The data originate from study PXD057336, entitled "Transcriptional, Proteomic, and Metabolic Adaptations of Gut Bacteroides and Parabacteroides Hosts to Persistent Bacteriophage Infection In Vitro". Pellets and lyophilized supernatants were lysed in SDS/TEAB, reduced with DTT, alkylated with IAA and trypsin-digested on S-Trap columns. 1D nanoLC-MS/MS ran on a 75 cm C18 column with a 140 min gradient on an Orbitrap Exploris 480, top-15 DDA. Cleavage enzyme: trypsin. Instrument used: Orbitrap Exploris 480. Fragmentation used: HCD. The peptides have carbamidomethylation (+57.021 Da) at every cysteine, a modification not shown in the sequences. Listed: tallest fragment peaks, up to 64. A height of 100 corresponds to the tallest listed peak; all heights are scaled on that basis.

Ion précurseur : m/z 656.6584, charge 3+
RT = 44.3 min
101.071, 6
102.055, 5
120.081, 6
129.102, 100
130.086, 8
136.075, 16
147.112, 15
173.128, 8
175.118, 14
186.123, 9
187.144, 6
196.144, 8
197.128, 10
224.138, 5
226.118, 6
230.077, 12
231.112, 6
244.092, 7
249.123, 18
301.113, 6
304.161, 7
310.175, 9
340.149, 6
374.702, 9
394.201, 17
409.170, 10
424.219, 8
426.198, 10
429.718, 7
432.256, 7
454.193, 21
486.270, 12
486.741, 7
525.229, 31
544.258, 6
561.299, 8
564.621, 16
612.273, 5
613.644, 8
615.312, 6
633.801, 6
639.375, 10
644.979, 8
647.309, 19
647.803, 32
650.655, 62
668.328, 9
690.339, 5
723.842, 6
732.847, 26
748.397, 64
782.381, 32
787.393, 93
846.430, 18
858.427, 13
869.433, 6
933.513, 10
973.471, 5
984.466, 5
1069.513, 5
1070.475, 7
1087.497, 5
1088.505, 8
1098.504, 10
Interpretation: EFKVECNQGKPQVNYK (secure)
Molecular formula: C86H134N24O27S
Theoretical neutral mass: 1966.9571 Da
Precursor error: -1.9 ppm
Share of listed intensity explained: 50%
Cleavages seen: 10 of 15
Measured neutral mass: 1966.953 Da
Order not shown by the fragments: C6-Q8, G9-K10, P11-V13
Fragment matches: y1+ at 147.112, y2+ at 310.175, y3+ at 424.219, y6+ at 748.397, y6++ at 374.702, y8+ at 933.513, y11++ at 668.328, y12++ at 732.847, y13++ at 782.381, y14++ at 846.430, y14+++ at 564.621, y15+++ at 613.644, y1-H2O+ at 129.102, y1-NH3+ at 130.086, y12-H2O++ at 723.842, b4-H2O+ at 486.270, b5-H2O+ at 615.312, a1+ at 102.055, a2+ at 249.123, precursor-H2O+++ at 650.655, Q immonium at 101.071, F immonium at 120.081, Y immonium at 136.075